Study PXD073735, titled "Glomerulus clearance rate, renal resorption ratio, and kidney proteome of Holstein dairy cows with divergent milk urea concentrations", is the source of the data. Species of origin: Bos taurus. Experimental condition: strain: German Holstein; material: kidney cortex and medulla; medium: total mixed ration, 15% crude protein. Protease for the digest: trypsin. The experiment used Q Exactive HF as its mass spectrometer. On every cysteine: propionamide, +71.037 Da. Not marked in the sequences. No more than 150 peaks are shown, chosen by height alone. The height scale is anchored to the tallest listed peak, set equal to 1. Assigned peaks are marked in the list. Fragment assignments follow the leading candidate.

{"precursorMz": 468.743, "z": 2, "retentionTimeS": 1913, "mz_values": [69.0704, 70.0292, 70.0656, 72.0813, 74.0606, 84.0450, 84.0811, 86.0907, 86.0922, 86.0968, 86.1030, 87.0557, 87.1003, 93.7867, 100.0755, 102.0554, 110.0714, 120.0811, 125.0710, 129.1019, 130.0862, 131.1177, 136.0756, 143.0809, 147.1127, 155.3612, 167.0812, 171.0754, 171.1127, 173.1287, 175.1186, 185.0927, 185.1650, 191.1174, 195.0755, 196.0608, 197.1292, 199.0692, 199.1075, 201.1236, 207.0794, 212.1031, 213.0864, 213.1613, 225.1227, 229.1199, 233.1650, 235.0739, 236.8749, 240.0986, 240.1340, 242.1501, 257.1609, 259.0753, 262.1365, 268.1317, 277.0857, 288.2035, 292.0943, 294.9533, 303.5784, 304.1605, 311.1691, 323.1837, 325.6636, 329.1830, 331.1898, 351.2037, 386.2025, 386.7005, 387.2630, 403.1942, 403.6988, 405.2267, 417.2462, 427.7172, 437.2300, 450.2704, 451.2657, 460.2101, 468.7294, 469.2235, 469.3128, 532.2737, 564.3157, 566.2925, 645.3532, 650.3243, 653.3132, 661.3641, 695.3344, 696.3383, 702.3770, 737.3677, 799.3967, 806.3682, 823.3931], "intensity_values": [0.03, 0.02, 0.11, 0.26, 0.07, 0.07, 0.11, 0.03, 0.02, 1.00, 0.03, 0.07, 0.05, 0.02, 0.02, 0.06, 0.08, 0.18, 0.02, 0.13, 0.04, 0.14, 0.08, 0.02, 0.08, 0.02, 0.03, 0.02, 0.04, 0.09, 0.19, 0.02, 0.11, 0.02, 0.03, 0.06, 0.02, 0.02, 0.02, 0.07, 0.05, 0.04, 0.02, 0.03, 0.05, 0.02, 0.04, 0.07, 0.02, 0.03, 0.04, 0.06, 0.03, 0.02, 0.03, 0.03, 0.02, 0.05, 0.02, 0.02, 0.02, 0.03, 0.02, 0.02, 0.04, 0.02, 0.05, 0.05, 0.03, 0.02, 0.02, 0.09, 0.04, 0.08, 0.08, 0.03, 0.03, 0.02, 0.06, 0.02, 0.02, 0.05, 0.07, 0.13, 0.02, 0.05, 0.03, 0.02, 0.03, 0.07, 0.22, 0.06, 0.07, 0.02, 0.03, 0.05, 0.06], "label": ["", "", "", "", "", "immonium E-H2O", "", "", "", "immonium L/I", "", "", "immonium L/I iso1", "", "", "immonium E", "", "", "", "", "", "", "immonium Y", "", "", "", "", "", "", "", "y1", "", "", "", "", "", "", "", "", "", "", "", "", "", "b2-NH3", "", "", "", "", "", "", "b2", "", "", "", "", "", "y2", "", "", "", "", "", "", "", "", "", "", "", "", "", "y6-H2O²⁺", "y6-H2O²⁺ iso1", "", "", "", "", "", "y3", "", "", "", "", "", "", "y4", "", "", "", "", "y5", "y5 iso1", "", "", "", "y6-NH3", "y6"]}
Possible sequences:
- IQEDYLR 99%
Modifications: none | Calculated mass: 935.4712 Da | Matched intensity: 38% | Precursor neutral mass: 935.471 Da